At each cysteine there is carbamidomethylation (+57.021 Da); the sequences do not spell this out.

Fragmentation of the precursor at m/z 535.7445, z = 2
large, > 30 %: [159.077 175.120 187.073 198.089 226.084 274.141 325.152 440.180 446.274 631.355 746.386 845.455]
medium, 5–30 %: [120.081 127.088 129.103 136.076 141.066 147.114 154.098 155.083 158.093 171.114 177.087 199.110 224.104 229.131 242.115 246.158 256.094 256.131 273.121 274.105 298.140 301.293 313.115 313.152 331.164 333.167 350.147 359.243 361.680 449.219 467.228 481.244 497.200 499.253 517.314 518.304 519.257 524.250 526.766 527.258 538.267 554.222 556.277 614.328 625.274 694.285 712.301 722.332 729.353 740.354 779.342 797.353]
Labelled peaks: b2 (187.073), a2 (159.077), y3 (274.141), y3-H2O (256.131), y7 (556.277), y4-H2O (313.152), y4 (331.164), b10 (797.353), y6 (499.253), y2 (177.087), b10-H2O (779.342), b7-H2O (554.222), y7-H2O (538.267), y6-H2O (481.244), y9 (740.354), internal PSGPAG (467.228), b3 (274.105), b4-H2O (313.115), b6-H2O (497.200), b3-H2O (256.094), internal SGP-H2O (224.104), internal SGP (242.115)
Peptide matches:
1. GESGPSGPAGPTG [confident]
Elemental formula: C43H67N13O19
Monoisotopic mass: 1069.4676 Da
Mass error: +6.4 ppm
Explained intensity: 35%
Bonds covered: 8 of 12
From protein: Collagen alpha-1(I) chain (COL1A1, P02452)
Residues: 782-794
Observed mass: 1069.474 Da

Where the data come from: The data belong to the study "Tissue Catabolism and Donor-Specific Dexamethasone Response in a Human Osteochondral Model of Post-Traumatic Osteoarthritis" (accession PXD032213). The sample is from Homo sapiens. Conditions of this sample: material: explant culture medium; clinical group: normal (Collins grade 0-1); treatment: mechanical injury + TNF-alpha/IL-6/sIL-6R; dose: 60% strain impact; 25 ng/mL TNF-alpha + 50 ng/mL IL-6 + 250 ng/mL sIL-6R; time: pooled medium days 3-21; medium: low-glucose phenol red-free DMEM. Protease for the digest: trypsin. Fragmentation: HCD; instrument: Q Exactive HF-X.